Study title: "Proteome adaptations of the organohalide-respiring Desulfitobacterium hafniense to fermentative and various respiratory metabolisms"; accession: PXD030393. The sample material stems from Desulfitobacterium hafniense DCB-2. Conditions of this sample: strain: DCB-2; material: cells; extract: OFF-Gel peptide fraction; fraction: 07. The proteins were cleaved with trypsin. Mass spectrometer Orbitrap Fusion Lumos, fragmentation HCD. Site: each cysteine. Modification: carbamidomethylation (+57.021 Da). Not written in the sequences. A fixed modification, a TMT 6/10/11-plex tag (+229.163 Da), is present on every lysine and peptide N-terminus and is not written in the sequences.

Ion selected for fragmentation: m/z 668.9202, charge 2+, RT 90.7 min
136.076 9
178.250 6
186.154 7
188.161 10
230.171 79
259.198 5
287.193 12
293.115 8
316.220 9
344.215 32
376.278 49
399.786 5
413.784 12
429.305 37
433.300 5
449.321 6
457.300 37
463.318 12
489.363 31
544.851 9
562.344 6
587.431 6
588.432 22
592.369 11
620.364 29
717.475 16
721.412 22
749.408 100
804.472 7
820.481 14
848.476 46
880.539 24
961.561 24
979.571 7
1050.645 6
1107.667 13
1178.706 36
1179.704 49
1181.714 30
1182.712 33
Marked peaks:
* 749.41 = b5
* 230.17 = tag ion
* 376.28 = y1
* 848.48 = b6
* 429.31 = a3
* 457.30 = b3
* 344.22 = b2
* 489.36 = y2
* 620.36 = b4
* 961.56 = b7
* 880.54 = y5
* 721.41 = a5
* 588.43 = y3
* 717.48 = y4
* 820.48 = a6
* 287.19 = b1
* 592.37 = a4
* 136.08 = imm(Y)
* 316.22 = a2
* 293.12 = internal YE
* 1050.65 = y7
* 259.20 = a1
Candidates:
#1 GGIYEVLK | 0.99
Molecular formula: C57[13C]8H107N11[15N]2O16
Precursor error: +6.8 ppm
Intensity explained: 71%
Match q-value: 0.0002
Precursor neutral mass: 1335.826 Da
Order not fixed by the main ion series: none